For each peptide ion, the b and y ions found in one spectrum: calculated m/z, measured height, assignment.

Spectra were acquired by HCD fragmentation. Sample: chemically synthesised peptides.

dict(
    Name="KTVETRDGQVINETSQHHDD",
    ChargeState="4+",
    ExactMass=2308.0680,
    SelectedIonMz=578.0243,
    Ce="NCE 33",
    mz_values=[134.045, 230.150, 249.072, 262.098, 329.218, 369.644, 386.131, 415.722, 420.168, 458.261, 484.689, 490.923, 508.262, 523.190, 541.710, 557.796, 598.252, 614.338, 617.945, 647.787, 651.248, 660.960, 671.360, 693.982, 727.665, 735.881, 738.280, 830.437, 839.328, 926.414, 968.370, 990.936, 1015.517, 1082.413, 1114.585, 1195.497, 1227.669],
    intensity_values=[70, 50, 90, 30, 20, 120, 320, 20, 160, 30, 30, 20, 710, 330, 130, 1000, 60, 320, 40, 20, 80, 30, 310, 70, 120, 180, 500, 20, 330, 30, 110, 40, 40, 300, 50, 40, 20],
    annotation=["y1", "b2", "y2", "y4 2+", "b3", "y6 2+", "y3", "b7 2+", "y7 2+", "b4", "y8 2+", "b13 3+", "b9 2+", "y4", "y9 2+", "b10 2+", "y10 2+", "b11 2+", "y16 3+", "y11 2+", "y5", "y17 3+", "b12 2+", "y18 3+", "y19 3+", "b13 2+", "y6", "b7", "y7", "y16 2+", "y8", "y17 2+", "b9", "y9", "b10", "y10", "b11"]
)

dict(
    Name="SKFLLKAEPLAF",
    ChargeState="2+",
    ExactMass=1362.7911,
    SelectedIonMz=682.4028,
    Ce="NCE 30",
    mz_values=[166.086, 216.134, 237.123, 350.207, 363.203, 388.221, 447.260, 459.276, 476.287, 507.803, 564.345, 576.303, 589.371, 599.863, 638.887, 717.466, 775.435, 788.503, 888.519, 917.545, 1001.603, 1014.598, 1127.682, 1148.671, 1198.719],
    intensity_values=[1000, 920, 750, 30, 380, 20, 540, 80, 320, 310, 340, 50, 350, 380, 40, 100, 250, 140, 270, 390, 230, 50, 270, 380, 140],
    annotation=["y1", "b2", "y2", "y3", "b3", "y7 2+", "y4", "b8 2+", "b4", "b9 2+", "b10 2+", "y5", "b5", "b11 2+", "y11 2+", "b6", "y7", "b7", "y8", "b8", "y9", "b9", "b10", "y10", "b11"]
)

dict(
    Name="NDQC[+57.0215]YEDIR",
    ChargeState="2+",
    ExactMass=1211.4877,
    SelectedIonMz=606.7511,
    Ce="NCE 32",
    mz_values=[175.119, 230.077, 288.203, 348.172, 358.136, 403.230, 428.187, 492.216, 518.166, 532.273, 695.336, 855.367, 983.425, 1098.452],
    intensity_values=[170, 190, 1000, 10, 150, 170, 20, 20, 40, 220, 400, 490, 150, 30],
    annotation=["y1", "b2", "y2", "y5 2+", "b3", "y3", "y6 2+", "y7 2+", "b4", "y4", "y5", "y6", "y7", "y8"]
)

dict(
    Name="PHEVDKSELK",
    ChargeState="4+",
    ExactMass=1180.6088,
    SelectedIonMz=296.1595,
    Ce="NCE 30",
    mz_values=[118.063, 147.113, 182.584, 235.119, 236.122, 260.197, 302.687, 360.200, 364.162, 389.239, 463.230, 476.271, 578.257, 604.366, 719.393],
    intensity_values=[50, 270, 10, 1000, 140, 170, 20, 30, 170, 10, 20, 180, 30, 20, 20],
    annotation=["b2 2+", "y1", "b3 2+", "b2", "b6 3+", "y2", "y5 2+", "y6 2+", "b3", "y3", "b4", "y4", "b5", "y5", "y6"]
)

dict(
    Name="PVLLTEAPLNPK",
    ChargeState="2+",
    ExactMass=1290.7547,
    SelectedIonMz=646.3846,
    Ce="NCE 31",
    mz_values=[147.113, 197.128, 244.166, 310.213, 358.208, 423.297, 524.344, 568.345, 639.382, 724.424, 768.425, 869.473, 982.557, 1095.641, 1194.709],
    intensity_values=[519, 1000, 444, 889, 148, 148, 37, 444, 296, 74, 259, 667, 407, 481, 74],
    annotation=["y1", "b2", "y2", "b3", "y3", "b4", "b5", "y5", "y6", "b7", "y7", "y8", "y9", "y10", "y11"]
)

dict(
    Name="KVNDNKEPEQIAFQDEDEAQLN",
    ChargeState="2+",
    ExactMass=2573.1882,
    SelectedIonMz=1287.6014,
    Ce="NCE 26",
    mz_values=[374.203, 457.241, 574.283, 699.378, 818.353, 828.421, 1000.963, 1054.516, 1061.438, 1065.485, 1101.003, 1165.033, 1182.575, 1208.507, 1221.575, 1295.659, 1366.696],
    intensity_values=[133, 733, 67, 333, 67, 600, 333, 200, 133, 333, 400, 1000, 133, 133, 800, 333, 200],
    annotation=["y3", "b4", "y5", "b6", "y7", "b7", "b17 2+", "b9", "y9", "b18 2+", "b19 2+", "b20 2+", "b10", "y10", "b21 2+", "b11", "b12"]
)

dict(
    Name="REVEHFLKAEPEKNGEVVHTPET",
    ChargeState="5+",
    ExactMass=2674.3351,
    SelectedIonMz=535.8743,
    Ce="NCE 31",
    mz_values=[120.066, 326.164, 346.161, 385.219, 399.698, 413.888, 446.238, 456.240, 489.253, 514.262, 520.288, 531.951, 555.806, 569.965, 620.328, 626.658, 631.987, 651.321, 665.009, 668.854, 698.032, 733.375, 743.719, 777.401, 797.423, 911.473, 1046.545],
    intensity_values=[1000, 310, 172, 69, 310, 103, 69, 207, 103, 276, 896, 207, 103, 103, 586, 138, 103, 241, 172, 69, 207, 207, 103, 138, 103, 103, 34],
    annotation=["y1", "b5 2+", "y3", "b3", "b6 2+", "b10 3+", "b11 3+", "b7 2+", "b12 3+", "b4", "b8 2+", "b13 3+", "b9 2+", "b14 3+", "b10 2+", "y17 3+", "b16 3+", "b5", "b17 3+", "b11 2+", "b18 3+", "b12 2+", "b19 3+", "b20 3+", "b13 2+", "b7", "b18 2+"]
)

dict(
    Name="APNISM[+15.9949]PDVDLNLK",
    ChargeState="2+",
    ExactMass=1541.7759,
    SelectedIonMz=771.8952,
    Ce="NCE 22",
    mz_values=[147.113, 169.097, 260.197, 283.140, 374.240, 396.224, 483.256, 487.324, 602.351, 630.292, 687.850, 701.419, 736.377, 842.371, 913.499, 941.440, 1056.467, 1060.534, 1147.566, 1169.551, 1260.650, 1283.594, 1374.693],
    intensity_values=[71, 24, 59, 153, 94, 471, 141, 212, 94, 541, 235, 82, 424, 82, 1000, 71, 141, 224, 835, 35, 71, 71, 82],
    annotation=["y1", "b2", "y2", "b3", "y3", "b4", "b5", "y4", "y5", "b6", "y12 2+", "y6", "y13 2+", "b8", "y8", "b9", "b10", "y9", "y10", "b11", "y11", "b12", "y12"]
)

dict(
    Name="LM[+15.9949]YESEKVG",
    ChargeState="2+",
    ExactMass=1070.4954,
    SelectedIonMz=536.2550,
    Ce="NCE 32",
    mz_values=[175.108, 261.127, 303.203, 424.190, 432.245, 479.713, 519.277, 553.233, 648.320, 769.307, 811.383, 897.402, 958.419],
    intensity_values=[190, 740, 270, 140, 50, 80, 270, 100, 230, 70, 1000, 60, 270],
    annotation=["y2", "b2", "y3", "b3", "y4", "y8 2+", "y5", "b4", "y6", "b6", "y7", "b7", "y8"]
)

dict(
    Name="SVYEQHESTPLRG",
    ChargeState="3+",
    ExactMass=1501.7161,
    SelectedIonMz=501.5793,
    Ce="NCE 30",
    mz_values=[187.108, 221.642, 442.277, 448.733, 512.762, 543.325, 577.283, 630.357, 658.815, 708.349, 759.400, 896.458, 1024.517],
    intensity_values=[180, 20, 170, 200, 90, 70, 110, 190, 1000, 20, 170, 130, 30],
    annotation=["b2", "y4 2+", "y4", "y8 2+", "y9 2+", "y5", "y10 2+", "y6", "y11 2+", "y12 2+", "y7", "y8", "y9"]
)